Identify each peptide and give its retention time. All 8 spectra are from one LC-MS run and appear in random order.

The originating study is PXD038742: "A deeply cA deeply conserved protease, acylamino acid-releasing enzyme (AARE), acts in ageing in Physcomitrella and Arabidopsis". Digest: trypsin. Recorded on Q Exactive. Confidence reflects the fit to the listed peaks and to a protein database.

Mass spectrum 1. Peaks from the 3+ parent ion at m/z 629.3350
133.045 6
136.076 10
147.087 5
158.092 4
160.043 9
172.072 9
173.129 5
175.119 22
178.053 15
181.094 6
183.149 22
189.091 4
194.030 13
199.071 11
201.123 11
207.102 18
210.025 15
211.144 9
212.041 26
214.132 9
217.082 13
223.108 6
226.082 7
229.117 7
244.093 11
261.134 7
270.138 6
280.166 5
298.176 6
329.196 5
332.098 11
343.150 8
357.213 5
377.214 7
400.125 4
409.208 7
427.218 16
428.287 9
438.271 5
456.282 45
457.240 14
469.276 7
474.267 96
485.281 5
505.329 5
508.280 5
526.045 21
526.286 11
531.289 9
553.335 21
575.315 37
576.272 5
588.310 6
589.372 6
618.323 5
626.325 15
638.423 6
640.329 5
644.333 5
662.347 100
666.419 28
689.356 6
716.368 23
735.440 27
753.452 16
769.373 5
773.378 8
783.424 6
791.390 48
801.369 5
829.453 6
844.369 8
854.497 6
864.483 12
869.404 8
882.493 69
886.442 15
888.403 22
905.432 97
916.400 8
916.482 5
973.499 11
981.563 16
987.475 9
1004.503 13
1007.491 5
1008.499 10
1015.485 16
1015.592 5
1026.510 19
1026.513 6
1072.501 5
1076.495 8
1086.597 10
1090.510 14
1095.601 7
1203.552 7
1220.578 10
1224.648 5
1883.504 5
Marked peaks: y1-NH3 = 158.092, IS-CO internal = 173.129, y1 = 175.119, SE-H2O internal = 199.071, IS internal = 201.123, b2-NH3 = 211.144, SE internal = 217.082, NE-H2O internal = 226.082, VE internal = 229.117, NE internal = 244.093, PIS-H2O internal = 280.166, PIS internal = 298.176, b3 = 357.213, y3 = 377.214, PISE internal = 427.218, a4 = 428.287, b4-H2O = 438.271, b4 = 456.282, y4-NH3 = 457.240, y4 = 474.267, PISEV internal = 526.286, b5 = 553.335, y5 = 575.315, a6 = 638.423, PISEVN internal = 640.329, y6-H2O = 644.333, y6 = 662.347, b6 = 666.419, b7-H2O = 735.440, b7 = 753.452, y7-H2O = 773.378, y7 = 791.390, a8 = 854.497, b8-H2O = 864.483, b8 = 882.493, y8-NH3 = 888.403, y8 = 905.432, b9 = 981.563, y9-NH3 = 987.475, y9 = 1004.503, b10 = 1095.601, y11-NH3 = 1203.552, y11 = 1220.578, b11 = 1224.648
Putative IDs:
* KVEVPISEVNESTPTTR [0.99]
Eluted at 33.6 min

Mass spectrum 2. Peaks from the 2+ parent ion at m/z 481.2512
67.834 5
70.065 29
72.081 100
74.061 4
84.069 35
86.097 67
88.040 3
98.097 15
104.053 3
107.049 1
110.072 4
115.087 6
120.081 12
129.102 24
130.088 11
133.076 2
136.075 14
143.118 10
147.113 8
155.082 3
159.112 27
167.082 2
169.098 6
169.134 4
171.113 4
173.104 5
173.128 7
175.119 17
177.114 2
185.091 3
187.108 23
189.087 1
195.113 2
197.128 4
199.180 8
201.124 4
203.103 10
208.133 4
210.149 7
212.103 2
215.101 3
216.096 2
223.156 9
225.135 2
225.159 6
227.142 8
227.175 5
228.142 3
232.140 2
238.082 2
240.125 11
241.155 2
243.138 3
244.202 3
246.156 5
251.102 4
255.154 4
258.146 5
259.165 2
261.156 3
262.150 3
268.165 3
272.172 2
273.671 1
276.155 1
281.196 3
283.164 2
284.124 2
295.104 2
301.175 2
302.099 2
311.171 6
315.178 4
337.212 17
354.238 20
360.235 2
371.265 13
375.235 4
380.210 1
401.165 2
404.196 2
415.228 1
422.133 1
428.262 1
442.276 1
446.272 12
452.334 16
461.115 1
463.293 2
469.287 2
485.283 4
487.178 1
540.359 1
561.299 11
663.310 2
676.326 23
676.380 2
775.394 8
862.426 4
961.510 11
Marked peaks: immonium V = 72.081, immonium L/I = 86.097, immonium D = 88.040, a2 = 159.112, b2-H2O = 169.098, y1 = 175.119, b2 = 187.108, y2 = 262.150, b3-H2O = 268.165, DDA internal = 302.099, y3 = 375.235, VDDA internal = 401.165, y4-H2O = 428.262, y4 = 446.272, y5 = 561.299, y6 = 676.326, y7 = 775.394, y8 = 862.426
Putative IDs:
* VSVDDAISR [0.99]
Eluted at 29.9 min

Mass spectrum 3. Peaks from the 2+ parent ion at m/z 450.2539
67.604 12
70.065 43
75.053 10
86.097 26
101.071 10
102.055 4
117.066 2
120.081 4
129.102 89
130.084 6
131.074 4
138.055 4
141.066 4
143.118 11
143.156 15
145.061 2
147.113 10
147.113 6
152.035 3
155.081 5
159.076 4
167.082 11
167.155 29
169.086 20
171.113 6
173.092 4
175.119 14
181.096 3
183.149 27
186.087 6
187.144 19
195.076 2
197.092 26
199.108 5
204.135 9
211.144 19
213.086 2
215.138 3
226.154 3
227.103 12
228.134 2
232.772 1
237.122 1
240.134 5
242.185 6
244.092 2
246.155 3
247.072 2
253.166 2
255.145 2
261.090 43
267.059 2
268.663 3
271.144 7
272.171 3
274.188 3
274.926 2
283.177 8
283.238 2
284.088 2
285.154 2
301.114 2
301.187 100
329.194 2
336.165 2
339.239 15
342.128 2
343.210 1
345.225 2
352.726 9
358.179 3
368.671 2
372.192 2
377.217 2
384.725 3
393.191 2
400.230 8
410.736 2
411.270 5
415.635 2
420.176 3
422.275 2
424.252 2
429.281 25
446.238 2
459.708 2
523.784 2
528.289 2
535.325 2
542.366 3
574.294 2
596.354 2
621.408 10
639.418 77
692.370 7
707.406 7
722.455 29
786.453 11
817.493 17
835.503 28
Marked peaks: immonium P = 70.065, immonium L/I = 86.097, y1-H2O = 129.102, y1-NH3 = 130.084, y1 = 147.113, b2-CH4SO = 197.092, y2 = 204.135, b2 = 261.090, y3-H2O = 283.177, y3 = 301.187, PIK internal = 339.239, M[Oxidation]PI internal = 358.179, y4-H2O = 411.270, y4 = 429.281, b5-CH4SO = 535.325, y5 = 542.366, y6 = 639.418, y7-CH4SO = 722.455, y7 = 786.453
Putative IDs:
* [Acetyl]-AM[Oxidation]PIKPGK [0.99]
Eluted at 26.4 min

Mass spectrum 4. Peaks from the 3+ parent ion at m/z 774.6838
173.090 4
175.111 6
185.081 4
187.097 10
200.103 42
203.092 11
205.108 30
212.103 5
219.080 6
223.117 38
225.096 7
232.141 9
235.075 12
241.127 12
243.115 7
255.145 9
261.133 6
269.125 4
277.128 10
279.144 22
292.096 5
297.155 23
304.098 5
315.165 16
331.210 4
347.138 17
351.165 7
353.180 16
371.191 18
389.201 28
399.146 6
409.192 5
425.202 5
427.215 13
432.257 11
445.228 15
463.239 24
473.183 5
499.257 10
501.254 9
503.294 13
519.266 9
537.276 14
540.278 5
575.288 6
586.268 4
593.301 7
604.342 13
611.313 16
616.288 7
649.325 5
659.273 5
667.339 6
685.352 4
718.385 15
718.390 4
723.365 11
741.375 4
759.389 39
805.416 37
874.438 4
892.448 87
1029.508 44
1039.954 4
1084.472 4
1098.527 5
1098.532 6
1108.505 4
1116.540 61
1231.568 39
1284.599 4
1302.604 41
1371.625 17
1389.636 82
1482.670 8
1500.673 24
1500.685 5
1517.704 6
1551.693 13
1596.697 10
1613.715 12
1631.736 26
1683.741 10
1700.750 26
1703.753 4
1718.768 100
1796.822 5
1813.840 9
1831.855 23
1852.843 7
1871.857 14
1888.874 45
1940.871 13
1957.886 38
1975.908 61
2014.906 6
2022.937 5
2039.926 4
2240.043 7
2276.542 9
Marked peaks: b3 = 200.103, AM[Oxidation] internal = 219.080, y2 = 232.141, M[Oxidation]S internal = 235.075, M[Oxidation]SG internal = 292.096, LSN-H2O internal = 297.155, LSN internal = 315.165, y3 = 331.210, b4 = 347.138, y4 = 432.257, b6-H2O = 473.183, y5 = 503.294, b7-CH4SO = 540.278, b7-H2O = 586.268, y6 = 604.342, y12^2+ = 616.288, y7 = 718.385, y8 = 805.416, y9-H2O = 874.438, y9 = 892.448, y10 = 1029.508, y11-H2O = 1098.527, y11 = 1116.540, y12 = 1231.568, y13-H2O = 1284.599, y13 = 1302.604, y14-H2O = 1371.625, y14 = 1389.636, y15-NH3 = 1500.673, y15 = 1517.704, y16-H2O = 1613.715, y16 = 1631.736, y17-H2O = 1700.750, y17 = 1718.768, y18-H2O = 1813.840, y18 = 1831.855, y19-NH3 = 1871.857, y19 = 1888.874, y20-H2O = 1957.886, y20 = 1975.908
Putative IDs:
* AGAM[Oxidation]SGLSNQSADSHSSNTATVRG [0.99]
Eluted at 26.6 min

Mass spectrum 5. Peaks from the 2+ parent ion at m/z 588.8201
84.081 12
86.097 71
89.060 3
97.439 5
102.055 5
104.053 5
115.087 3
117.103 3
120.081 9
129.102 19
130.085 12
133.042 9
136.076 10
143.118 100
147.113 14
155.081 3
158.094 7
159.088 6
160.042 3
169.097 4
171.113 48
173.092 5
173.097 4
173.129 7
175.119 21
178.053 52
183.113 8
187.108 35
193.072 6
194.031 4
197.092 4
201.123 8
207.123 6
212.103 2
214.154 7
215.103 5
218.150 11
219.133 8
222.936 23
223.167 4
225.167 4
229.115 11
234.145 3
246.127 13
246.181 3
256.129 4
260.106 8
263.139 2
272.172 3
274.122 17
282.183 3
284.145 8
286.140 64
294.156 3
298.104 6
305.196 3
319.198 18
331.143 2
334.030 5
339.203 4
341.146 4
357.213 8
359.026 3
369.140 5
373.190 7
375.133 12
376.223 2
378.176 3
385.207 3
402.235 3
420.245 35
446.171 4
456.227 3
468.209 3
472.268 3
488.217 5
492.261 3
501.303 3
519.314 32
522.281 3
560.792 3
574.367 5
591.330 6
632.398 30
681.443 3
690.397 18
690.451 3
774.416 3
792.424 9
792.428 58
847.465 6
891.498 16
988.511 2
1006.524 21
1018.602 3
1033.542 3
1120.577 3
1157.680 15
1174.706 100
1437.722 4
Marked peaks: immonium K-NH3 = 84.081, immonium L/I = 86.097, y1-H2O = 129.102, y1-NH3 = 130.085, immonium C(cam) = 133.042, a2 = 143.118, y1 = 147.113, TA-H2O internal = 155.081, b2 = 171.113, TA internal = 173.092, DV-CO internal = 187.108, y2-NH3 = 201.123, DV internal = 215.103, y2 = 218.150, C[Carbamidomethyl]I-CO internal = 246.127, VC[Carbamidomethyl] internal = 260.106, C[Carbamidomethyl]I internal = 274.122, b3 = 286.140, y3 = 319.198, a4 = 357.213, VC[Carbamidomethyl]I internal = 373.190, DVC[Carbamidomethyl] internal = 375.133, b4 = 385.207, y4-H2O = 402.235, y4 = 420.245, LDVC[Carbamidomethyl] internal = 488.217, y5-H2O = 501.303, y5 = 519.314, y6 = 632.398, y7-H2O = 774.416, y7 = 792.428, y8 = 891.498, y9-H2O = 988.511, y9 = 1006.524
Putative IDs:
* GLDVC[Carbamidomethyl]IVTTAK [0.99]
Eluted at 37.0 min

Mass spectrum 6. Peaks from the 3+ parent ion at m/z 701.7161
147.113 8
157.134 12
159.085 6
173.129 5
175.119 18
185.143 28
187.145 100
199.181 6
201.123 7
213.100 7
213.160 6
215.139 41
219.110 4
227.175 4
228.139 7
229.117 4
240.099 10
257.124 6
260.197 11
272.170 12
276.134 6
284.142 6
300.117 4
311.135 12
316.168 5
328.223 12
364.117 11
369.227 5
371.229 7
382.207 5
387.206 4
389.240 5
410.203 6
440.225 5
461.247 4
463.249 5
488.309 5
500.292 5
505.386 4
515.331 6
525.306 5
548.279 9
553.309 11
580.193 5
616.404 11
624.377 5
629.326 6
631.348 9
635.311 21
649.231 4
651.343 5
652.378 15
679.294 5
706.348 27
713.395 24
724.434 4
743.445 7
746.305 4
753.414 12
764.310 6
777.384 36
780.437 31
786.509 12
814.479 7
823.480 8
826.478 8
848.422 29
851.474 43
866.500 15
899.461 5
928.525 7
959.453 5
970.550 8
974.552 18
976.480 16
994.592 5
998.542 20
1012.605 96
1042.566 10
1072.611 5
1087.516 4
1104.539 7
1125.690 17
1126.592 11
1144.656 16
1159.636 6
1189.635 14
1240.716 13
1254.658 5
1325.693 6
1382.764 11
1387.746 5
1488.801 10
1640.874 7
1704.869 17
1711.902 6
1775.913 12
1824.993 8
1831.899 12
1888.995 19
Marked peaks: y1 = 147.113, a2 = 187.145, b2 = 215.139, y2 = 260.197, b3 = 328.223, TM[Oxidation]D internal = 364.117, y3-H2O = 371.229, y3 = 389.240, y4 = 488.309, PEGIK internal = 525.306, y5 = 616.404, PEGIKV internal = 624.377, y7 = 786.509, y9-H2O = 994.592, y9 = 1012.605, y10 = 1125.690, y11 = 1240.716, y12 = 1387.746, y13 = 1488.801, y15-CH4SO = 1640.874, y15 = 1704.869, y16-CH4SO = 1711.902, y16 = 1775.913, y17-CH4SO = 1824.993, y17 = 1888.995
Putative IDs:
* TILASETM[Oxidation]DLPEGIKVEIK [0.99]
Eluted at 41.5 min

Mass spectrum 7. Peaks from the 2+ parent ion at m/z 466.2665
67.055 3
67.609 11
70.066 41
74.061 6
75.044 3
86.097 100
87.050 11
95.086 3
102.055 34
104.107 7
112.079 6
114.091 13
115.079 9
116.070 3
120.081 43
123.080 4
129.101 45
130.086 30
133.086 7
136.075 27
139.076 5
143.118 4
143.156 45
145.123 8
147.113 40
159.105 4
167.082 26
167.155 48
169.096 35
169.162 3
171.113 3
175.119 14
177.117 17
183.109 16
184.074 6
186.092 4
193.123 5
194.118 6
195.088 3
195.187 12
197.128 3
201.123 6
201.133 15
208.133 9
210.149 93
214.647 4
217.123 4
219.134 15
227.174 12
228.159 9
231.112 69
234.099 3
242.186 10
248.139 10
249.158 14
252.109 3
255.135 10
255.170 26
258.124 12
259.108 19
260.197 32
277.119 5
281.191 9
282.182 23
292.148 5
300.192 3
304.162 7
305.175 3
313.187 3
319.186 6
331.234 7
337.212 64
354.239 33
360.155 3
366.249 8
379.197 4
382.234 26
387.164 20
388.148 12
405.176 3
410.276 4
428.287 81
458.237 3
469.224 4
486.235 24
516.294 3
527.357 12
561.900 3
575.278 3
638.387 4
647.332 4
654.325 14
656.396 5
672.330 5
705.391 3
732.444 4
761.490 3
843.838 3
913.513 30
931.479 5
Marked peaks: immonium P = 70.066, immonium L/I = 86.097, immonium E = 102.055, immonium F = 120.081, y1-H2O = 129.101, y1-NH3 = 130.086, y1 = 147.113, y4^2+ = 214.647, y2-H2O = 242.186, a2 = 248.139, b2-H2O = 258.124, b2-NH3 = 259.108, y2 = 260.197, PAL internal = 282.182, y3 = 331.234, b3-H2O = 387.164, b3-NH3 = 388.148, b3 = 405.176, y4-H2O = 410.276, y4 = 428.287, b4-H2O = 486.235, y5 = 527.357, y6-H2O = 638.387, b6-H2O = 654.325, y6 = 656.396, b6 = 672.330
Putative IDs:
* QFEVPALK [0.99]
Eluted at 37.5 min

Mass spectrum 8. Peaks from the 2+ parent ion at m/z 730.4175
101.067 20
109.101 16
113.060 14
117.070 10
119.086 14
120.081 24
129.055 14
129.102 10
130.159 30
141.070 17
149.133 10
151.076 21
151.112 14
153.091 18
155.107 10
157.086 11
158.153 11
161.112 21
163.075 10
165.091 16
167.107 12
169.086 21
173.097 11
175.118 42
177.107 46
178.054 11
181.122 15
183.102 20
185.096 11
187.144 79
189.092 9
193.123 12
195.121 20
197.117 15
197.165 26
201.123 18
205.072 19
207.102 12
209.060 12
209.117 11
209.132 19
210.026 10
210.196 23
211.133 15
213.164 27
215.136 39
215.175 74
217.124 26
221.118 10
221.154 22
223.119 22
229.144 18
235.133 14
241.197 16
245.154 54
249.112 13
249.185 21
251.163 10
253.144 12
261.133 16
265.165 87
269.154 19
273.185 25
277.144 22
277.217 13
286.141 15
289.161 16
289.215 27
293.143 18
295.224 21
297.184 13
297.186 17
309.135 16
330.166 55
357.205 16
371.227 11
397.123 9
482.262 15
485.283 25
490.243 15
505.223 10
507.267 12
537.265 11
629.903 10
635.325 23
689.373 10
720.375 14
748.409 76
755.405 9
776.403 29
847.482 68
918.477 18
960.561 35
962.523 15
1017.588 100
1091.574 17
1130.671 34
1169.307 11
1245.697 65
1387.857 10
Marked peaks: immonium F = 120.081, y1 = 175.118, a2 = 187.144, b2 = 215.136, DLG internal = 286.141, b3 = 330.166, b5-H2O = 482.262, y4-NH3 = 490.243, y4 = 507.267, y5 = 635.325, y6 = 748.409, y7 = 847.482, y8 = 960.561, y9 = 1017.588, y10 = 1130.671, y11 = 1245.697
Putative IDs:
* TLDLGLVLQNFAR [0.99]
Eluted at 45.9 min